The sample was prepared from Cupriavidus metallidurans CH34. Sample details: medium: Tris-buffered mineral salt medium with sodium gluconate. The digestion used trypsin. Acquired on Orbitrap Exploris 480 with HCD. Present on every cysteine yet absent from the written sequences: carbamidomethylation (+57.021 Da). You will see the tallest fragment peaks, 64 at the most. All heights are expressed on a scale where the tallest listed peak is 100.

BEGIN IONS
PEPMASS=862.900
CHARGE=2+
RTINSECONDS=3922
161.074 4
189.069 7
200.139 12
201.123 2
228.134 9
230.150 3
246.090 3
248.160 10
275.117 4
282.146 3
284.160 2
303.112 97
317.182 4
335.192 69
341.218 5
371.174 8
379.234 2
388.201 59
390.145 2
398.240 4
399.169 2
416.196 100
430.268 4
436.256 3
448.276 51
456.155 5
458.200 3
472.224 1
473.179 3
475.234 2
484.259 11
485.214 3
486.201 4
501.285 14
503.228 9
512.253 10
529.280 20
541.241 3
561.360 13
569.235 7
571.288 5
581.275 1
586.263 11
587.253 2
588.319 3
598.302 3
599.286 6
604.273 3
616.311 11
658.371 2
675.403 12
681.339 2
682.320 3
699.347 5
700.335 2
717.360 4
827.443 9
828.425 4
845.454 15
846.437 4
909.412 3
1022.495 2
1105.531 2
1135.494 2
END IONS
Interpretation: AGEANLM[Oxidation]ISGGVESMSR (confidence 0.60)
Explained peaks: y9 909.41, y10 1022.50, y10-NH3^2 503.23, y11-CH4SO 1105.53